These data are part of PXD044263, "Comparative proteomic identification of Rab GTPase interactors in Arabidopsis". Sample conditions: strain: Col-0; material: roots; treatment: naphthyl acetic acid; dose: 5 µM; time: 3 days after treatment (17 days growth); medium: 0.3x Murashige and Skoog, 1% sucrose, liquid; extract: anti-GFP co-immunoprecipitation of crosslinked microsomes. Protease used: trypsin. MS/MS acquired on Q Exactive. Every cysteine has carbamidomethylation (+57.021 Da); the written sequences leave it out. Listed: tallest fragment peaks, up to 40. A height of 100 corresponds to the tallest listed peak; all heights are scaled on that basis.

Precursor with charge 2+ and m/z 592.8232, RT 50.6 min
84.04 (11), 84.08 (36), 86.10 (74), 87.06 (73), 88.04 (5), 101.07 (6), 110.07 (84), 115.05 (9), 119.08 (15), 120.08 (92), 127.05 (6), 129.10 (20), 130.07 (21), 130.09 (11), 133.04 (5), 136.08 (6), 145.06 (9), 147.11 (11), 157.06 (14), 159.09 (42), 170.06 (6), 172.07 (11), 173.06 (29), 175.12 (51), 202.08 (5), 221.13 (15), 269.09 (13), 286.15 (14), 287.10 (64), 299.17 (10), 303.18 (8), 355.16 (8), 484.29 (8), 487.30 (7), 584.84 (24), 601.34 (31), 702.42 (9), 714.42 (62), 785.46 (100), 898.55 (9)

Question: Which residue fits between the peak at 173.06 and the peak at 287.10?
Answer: Delta = 114.04; match: asparagine (N) (residue mass 114.04).

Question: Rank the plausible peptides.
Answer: DGNIALNAIQR
Confidence: 99%

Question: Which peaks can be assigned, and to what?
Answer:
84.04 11 immonium Q-NH3
84.08 36 ?
86.10 74 immonium L/I
87.06 73 immonium N
88.04 5 a1
101.07 6 immonium Q
110.07 84 ?
115.05 9 ?
119.08 15 ?
120.08 92 ?
127.05 6 ?
129.10 20 ?
130.07 21 ?
130.09 11 ?
133.04 5 ?
136.08 6 ?
145.06 9 a2
147.11 11 ?
157.06 14 ?
159.09 42 ?
170.06 6 ?
172.07 11 internal-GN
173.06 29 b2
175.12 51 y1
202.08 5 ?
221.13 15 ?
269.09 13 b3-H2O
286.15 14 y2-NH3
287.10 64 b3
299.17 10 internal-NIA
303.18 8 y2
355.16 8 ?
484.29 8 ?
487.30 7 y4
584.84 24 ?
601.34 31 y5
702.42 9 ?
714.42 62 y6
785.46 100 y7
898.55 9 y8

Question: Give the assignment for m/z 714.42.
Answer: At m/z 714.42 the ion is y6, which denotes the last 6 residues (LNAIQR), charge 1+.

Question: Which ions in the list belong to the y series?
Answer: y1, y2, y4, y5, y6, y7 and y8.

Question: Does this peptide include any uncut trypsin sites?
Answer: None.